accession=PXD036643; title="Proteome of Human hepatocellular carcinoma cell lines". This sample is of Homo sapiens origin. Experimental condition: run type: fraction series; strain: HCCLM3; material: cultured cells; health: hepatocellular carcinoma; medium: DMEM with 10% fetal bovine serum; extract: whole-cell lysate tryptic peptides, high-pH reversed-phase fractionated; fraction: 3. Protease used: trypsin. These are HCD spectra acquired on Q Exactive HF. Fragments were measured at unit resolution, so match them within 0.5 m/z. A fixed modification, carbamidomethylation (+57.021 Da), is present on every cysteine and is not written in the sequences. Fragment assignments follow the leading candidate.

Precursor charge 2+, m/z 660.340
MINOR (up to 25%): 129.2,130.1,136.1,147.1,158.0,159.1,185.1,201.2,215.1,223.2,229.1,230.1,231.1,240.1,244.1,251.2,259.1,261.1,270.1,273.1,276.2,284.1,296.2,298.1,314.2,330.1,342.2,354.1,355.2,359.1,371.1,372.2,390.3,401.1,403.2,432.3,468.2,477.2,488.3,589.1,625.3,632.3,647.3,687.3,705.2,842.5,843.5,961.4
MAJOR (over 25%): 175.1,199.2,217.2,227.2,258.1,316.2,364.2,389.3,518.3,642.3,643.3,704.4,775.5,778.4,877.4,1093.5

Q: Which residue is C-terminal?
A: Lysine (K).

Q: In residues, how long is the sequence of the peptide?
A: Its length is 11 residues.

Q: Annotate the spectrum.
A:
| m/z | ion |
|---|---|
| 129.2 | y1-H2O |
| 147.1 | y1 |
| 199.2 | a2 |
| 227.2 | b2 |
| 258.1 | y2-H2O |
| 276.2 | y2 |
| 296.2 | b3-H2O |
| 314.2 | b3 |
| 372.2 | y3-NH3 |
| 389.3 | y3 |
| 518.3 | y4 |
| 647.3 | y5 |
| 778.4 | y6 |
| 877.4 | y7 |
| 1093.5 | y9 |

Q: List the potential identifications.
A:
- LLSEVMEELEK (99%)